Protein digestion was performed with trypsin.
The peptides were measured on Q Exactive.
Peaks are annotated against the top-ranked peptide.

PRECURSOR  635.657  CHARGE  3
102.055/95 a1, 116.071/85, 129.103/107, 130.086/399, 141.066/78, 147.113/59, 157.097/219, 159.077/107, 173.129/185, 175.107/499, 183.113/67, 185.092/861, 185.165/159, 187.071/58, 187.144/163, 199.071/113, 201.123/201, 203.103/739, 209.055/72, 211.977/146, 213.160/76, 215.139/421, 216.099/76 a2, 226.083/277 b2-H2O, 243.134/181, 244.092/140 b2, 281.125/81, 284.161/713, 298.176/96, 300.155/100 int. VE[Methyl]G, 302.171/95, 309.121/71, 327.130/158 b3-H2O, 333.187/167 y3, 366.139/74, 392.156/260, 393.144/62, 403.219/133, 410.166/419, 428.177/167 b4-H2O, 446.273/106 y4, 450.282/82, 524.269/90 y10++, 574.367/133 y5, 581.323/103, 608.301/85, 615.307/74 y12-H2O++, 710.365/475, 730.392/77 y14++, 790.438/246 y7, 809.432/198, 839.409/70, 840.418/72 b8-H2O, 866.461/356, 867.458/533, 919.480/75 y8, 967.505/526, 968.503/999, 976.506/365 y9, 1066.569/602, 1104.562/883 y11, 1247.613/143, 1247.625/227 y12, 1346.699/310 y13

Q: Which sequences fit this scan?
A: ENTTIVE[Methyl]GAGETDKISAR (90%)

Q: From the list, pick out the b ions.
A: b2.

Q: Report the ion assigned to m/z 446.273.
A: The ion at m/z 446.273 is y4, corresponding to the last 4 residues (ISAR), charge 1+.

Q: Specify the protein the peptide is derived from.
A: Chaperonin GroEL (groEL, P28598), residues 326 to 343.